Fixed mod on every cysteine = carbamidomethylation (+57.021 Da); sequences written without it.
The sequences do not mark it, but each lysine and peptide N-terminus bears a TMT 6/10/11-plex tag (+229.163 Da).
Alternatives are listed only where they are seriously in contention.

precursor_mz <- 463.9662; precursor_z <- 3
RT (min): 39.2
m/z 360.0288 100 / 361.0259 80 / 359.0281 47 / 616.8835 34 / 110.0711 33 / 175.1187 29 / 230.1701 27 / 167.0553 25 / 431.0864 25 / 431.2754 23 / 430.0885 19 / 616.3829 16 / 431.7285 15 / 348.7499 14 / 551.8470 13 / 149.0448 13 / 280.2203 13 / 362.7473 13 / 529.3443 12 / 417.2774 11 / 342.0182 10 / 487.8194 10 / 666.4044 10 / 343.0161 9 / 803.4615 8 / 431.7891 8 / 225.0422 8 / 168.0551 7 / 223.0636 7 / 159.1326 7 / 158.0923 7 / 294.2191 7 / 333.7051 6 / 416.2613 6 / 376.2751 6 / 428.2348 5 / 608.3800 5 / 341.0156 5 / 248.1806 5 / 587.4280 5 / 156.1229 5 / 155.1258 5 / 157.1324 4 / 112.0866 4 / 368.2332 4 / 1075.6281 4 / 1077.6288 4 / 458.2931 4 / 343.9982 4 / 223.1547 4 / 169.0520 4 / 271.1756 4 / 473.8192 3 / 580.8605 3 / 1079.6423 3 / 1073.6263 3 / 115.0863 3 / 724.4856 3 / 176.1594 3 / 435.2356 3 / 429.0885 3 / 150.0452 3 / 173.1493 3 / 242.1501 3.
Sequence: KHHIQLR 99%
Elemental formula: C57[13C]8H110N18[15N]2O13; Theoretical neutral mass: 1388.8770 Da; Precursor neutral mass: 1388.877 Da; Order taken from the database: none
Ion assignments:
- 110.0711: imm(H)
- 112.0866: imm(R-NH3)
- 158.0923: y1-NH3
- 175.1187: y1
- 230.1701: whole tag
- 271.1756: y2-NH3
- 294.2191: b1 2+
- 333.7051: y5 2+
- 362.7473: b2 2+
- 416.2613: y3
- 431.2754: b3 2+
- 458.2931: p-NH3 3+
- 487.8194: b4 2+
- 529.3443: y4
- 551.8470: b5 2+
- 587.4280: b1
- 666.4044: y5
- 724.4856: b2
- 803.4615: y6

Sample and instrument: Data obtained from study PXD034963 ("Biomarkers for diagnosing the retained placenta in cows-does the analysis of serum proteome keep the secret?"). Material from Bos taurus was analysed. Sample conditions: material: serum; time: 12-24 h after calving; mixed groups: retained placenta and physiologic puerperium samples plus pooled internal standard. Proteins were digested with trypsin. The peptides were measured on Q Exactive.